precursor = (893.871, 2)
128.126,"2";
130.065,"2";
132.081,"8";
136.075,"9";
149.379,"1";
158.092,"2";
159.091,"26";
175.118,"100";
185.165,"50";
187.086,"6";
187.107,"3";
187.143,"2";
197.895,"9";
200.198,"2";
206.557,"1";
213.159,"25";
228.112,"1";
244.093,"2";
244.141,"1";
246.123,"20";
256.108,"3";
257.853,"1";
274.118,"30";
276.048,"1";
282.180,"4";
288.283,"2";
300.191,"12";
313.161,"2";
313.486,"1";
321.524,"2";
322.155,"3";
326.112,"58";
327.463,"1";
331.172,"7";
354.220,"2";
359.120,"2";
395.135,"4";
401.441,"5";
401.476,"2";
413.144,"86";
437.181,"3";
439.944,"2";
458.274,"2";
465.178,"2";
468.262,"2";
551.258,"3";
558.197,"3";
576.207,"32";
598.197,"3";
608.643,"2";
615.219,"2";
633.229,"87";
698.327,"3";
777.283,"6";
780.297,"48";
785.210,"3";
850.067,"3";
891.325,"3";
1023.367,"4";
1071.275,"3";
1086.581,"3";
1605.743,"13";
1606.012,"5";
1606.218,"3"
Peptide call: LVSWYDNEFGYSC(+47.98)R, probable
Elemental formula: C79H107N19O27S
Calculated mass: 1785.7305 Da
Bonds covered: 8 of 13
Species: Schistosoma mansoni
Order not shown by the fragments: L1-V2, W4-E8
What each peak is:
136.08 → immonium Y
158.09 → y1-NH3
159.09 → immonium W
175.12 → y1
185.17 → a2
187.11 → VS internal
213.16 → b2
244.09 → NE internal
246.12 → SW-CO internal
256.11 → SW-H2O internal
274.12 → SW internal
282.18 → b3-H2O
300.19 → b3
326.11 → y2
359.12 → DNE internal
395.14 → y3-H2O
413.14 → y3
437.18 → SWY internal
465.18 → WYD internal
468.26 → b4-H2O
558.20 → y4-H2O
576.21 → y4
615.22 → y5-H2O
633.23 → y5
780.30 → y6
891.33 → y7-H2O

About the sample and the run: Organism of origin: Schistosoma mansoni. Recorded for this sample: material: esophageal fragment of adult worm; time: adult, 45 days after mouse infection. Proteolysis: trypsin. Recorded on Q Exactive HF.